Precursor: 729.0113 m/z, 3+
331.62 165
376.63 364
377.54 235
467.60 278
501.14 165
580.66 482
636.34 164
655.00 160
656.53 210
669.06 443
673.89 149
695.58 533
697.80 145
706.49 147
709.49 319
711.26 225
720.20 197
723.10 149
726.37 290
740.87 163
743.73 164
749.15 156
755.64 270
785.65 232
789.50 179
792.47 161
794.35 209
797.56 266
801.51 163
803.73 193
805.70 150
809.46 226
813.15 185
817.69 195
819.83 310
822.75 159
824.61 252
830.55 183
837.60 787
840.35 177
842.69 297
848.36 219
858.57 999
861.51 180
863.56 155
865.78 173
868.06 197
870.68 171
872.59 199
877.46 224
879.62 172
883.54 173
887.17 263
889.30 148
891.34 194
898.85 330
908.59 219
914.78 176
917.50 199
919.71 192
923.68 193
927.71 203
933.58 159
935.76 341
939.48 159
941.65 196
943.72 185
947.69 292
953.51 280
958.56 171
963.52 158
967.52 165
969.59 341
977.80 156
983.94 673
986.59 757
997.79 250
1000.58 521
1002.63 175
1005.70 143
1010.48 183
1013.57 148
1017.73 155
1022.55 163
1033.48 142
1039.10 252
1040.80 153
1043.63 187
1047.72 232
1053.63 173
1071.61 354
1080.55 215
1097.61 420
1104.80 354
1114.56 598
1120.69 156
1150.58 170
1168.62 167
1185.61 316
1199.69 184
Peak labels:
  501.14 b8++
  580.66 y4 or b5
  695.58 y5
  709.49 b6
  803.73 y12++ or b13++
  837.60 b7
  858.57 y6
  917.50 y14++
  941.65 b15++
  986.59 y7
  1000.58 b8
  1071.61 b9
  1114.56 y8
  1185.61 y9
  1199.69 b10
Leading candidate: TLHDIEQYAQQYDIYER [confident]
Modified residues: none
Precursor error: -0.1 ppm
Matched intensity: 27%
Protein: Plakophilin-4 isoform X1 (PKP4, A0ABM5F0C0)
Residues: 359-375
Observed mass: 2184.012 Da

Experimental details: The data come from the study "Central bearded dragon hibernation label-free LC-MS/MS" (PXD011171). The sample was taken from Pogona vitticeps. The digesting enzyme was trypsin. Acquisition instrument: Orbitrap Fusion Lumos. Fragment m/z values are accurate only to about 0.5.